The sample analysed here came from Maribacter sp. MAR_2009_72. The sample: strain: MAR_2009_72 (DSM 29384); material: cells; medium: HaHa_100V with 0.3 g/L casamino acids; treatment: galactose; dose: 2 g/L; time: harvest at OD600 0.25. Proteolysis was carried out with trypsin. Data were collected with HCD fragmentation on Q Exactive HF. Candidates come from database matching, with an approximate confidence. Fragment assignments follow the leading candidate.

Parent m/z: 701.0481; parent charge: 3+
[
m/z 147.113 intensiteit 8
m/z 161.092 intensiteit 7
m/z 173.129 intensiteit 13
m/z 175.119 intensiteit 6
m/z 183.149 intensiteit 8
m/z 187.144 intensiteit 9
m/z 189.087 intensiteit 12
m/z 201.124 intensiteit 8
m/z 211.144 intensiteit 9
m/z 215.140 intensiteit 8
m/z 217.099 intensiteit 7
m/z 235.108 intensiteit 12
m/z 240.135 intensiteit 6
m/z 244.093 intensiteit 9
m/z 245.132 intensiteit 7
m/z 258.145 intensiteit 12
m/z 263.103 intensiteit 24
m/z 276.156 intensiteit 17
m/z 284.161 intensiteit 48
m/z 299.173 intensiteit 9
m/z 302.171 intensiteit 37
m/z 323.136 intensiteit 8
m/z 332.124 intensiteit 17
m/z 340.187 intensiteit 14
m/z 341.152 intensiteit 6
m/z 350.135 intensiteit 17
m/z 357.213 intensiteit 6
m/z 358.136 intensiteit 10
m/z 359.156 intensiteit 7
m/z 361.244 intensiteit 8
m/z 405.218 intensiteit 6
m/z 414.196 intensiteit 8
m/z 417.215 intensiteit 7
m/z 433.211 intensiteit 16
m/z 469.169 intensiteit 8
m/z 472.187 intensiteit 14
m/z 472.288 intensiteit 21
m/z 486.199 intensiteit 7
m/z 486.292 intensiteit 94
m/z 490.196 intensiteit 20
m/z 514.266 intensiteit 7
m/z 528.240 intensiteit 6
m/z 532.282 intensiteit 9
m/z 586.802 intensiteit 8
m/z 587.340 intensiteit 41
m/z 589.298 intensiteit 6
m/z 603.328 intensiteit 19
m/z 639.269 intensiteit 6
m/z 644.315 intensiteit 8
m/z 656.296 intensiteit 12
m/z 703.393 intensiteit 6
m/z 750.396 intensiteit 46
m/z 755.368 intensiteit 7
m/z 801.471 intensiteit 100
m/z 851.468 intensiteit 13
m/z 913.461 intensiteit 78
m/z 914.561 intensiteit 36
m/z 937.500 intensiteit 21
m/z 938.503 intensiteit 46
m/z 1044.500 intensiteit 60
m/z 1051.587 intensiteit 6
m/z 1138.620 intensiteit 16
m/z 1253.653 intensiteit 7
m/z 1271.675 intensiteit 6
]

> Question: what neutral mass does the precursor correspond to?
Applying (m/z − 1.00728) × 3 yields 2100.122 Da.

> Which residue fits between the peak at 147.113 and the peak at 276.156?
The peaks are 129.043 apart, matching glutamate (E) with residue mass 129.043.

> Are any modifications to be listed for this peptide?
None to report.

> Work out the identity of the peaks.
147.113: y1
161.092: a2
173.129: SL-CO internal
183.149: PI-CO internal
187.144: IT-CO internal
189.087: b2
201.124: SL internal
211.144: PI internal
215.140: IT internal
244.093: QD internal
245.132: LM internal
258.145: y2-H2O
276.156: y2
284.161: b3-H2O
299.173: GIQ internal
302.171: b3
340.187: PIE internal
358.136: QDN internal
405.218: a4
414.196: GIQD internal
433.211: b4
486.292: y4
514.266: b5-H2O
532.282: b5
587.340: y5
589.298: b6
801.471: y7
914.561: y8
1271.675: y11

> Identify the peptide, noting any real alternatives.
TSLMVGIQDNQITLTPIEK
Certainty: 99%

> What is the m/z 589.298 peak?
The signal at m/z 589.298 is annotated b6: the first 6 residues (TSLMVG), charge 1+.

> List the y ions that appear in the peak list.
y1, y2, y4, y5, y7, y8 and y11.

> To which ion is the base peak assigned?
m/z 801.471 corresponds to y7, i.e. the last 7 residues (TLTPIEK), charge 1+.